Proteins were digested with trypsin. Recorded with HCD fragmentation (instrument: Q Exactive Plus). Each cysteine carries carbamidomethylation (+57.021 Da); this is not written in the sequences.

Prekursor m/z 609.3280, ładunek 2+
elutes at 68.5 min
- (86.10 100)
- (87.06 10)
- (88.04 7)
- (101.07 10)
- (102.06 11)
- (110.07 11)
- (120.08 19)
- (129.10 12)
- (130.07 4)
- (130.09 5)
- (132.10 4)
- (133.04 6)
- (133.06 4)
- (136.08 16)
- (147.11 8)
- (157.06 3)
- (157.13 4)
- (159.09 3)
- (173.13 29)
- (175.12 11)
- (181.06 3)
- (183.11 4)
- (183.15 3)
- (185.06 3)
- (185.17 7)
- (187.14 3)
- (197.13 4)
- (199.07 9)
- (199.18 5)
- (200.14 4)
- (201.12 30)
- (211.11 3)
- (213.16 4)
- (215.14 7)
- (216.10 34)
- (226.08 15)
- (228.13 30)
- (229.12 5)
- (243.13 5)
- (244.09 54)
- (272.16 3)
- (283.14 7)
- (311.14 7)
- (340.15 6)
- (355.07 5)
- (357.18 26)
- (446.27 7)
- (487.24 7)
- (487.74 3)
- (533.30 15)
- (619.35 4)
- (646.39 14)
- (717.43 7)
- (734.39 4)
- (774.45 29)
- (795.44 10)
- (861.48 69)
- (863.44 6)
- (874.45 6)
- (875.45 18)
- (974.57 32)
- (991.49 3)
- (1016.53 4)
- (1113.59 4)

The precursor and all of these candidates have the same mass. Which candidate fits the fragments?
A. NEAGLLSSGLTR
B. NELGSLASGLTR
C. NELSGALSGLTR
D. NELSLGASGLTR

Chosen: C (NELSGALSGLTR). For the b and y ions, the match counts are 5 for A, 8 for B, 10 for C and 8 for D.

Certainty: 99%
Peak assignments:
86.10  immonium L/I
861.48  y9
244.09  b2
216.10  a2
974.57  y10
201.12  internal LS
774.45  y8
173.13  internal LS-CO
357.18  b3
533.30  y5
226.08  b2-H2O
646.39  y6
102.06  immonium E
175.12  y1
87.06  a1
215.14  internal LT
717.43  y7
446.27  y4
340.15  b3-NH3
243.13  internal EL
183.11  internal LS-H2O
197.13  internal LT-H2O
187.14  internal LT-CO
272.16  internal ALS